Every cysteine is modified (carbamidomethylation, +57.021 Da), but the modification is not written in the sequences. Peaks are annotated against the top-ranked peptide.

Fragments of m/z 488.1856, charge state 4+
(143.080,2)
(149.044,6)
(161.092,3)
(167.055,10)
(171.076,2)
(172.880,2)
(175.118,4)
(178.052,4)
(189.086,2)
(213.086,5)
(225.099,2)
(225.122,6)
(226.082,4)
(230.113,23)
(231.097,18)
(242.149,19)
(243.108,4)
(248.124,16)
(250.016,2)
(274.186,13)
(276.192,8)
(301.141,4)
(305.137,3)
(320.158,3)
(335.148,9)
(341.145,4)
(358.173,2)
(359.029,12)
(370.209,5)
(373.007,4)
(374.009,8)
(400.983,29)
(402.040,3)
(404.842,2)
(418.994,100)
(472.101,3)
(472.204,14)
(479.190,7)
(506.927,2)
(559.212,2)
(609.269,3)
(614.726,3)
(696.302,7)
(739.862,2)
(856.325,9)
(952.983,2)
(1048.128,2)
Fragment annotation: {"175.118": "y1", "335.148": "y2", "472.204": "y3", "609.269": "y4", "305.137": "y4^2", "696.302": "y5", "856.325": "y6", "479.190": "y7^2", "559.212": "y8^2", "189.086": "b2", "614.726": "y9-17^2", "171.076": "b2-18", "161.092": "a2"}
Interpretation: TSNQCNQCTCSHHCR, 99%
Theoretical neutral mass: 1948.7145 Da; Protein's organism: Mus musculus; Termini: one end was not made by the enzyme; Order not fixed by the main ion series: T1-S2, N3-Q7

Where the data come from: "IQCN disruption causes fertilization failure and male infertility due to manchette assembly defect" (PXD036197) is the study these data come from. Origin (species): Mus musculus. Experimental condition: strain: C57BL/6J; material: testis; time: 8 weeks of age; extract: calmodulin immunoprecipitation eluate. Protein cleavage by trypsin. Data were collected on Q Exactive HF. Multiply charged fragments may be listed at their singly charged m/z, since the data were charge-deconvoluted.